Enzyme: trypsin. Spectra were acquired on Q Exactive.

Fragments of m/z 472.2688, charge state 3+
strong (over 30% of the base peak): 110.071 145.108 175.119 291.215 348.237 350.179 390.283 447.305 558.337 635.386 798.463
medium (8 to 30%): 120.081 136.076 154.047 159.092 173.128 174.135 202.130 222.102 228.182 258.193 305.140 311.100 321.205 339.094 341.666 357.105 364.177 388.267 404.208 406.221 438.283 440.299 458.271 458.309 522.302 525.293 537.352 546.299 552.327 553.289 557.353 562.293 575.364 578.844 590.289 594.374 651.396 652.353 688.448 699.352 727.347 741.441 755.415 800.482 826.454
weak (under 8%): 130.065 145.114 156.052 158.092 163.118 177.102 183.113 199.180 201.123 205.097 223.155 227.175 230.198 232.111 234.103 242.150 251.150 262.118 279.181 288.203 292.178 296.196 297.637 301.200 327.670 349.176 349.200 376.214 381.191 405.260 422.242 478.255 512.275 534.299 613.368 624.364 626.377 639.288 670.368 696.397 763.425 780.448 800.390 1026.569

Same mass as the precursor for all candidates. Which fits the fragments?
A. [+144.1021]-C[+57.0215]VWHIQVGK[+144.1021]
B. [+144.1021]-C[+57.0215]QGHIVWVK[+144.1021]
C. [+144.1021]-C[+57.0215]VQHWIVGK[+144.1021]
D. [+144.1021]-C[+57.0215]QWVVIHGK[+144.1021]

A
Matches among the b and y ions: 10 for A, 3 for B, 5 for C and 3 for D.

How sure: 99%
What each peak is: 110.071 = Imm-H | 145.108 = intact tag | 159.092 = Imm-W | 291.215 = y_1 | 305.140 = b_1 | 348.237 = y_2 | 364.177 = b_4++ | 376.214 = a_2 | 404.208 = b_2 | 447.305 = y_3 | 557.353 = y_4-H2O | 558.337 = y_4-NH3 | 562.293 = a_3 | 575.364 = y_4 | 590.289 = b_3 | 688.448 = y_5 | 699.352 = a_4 | 727.347 = b_4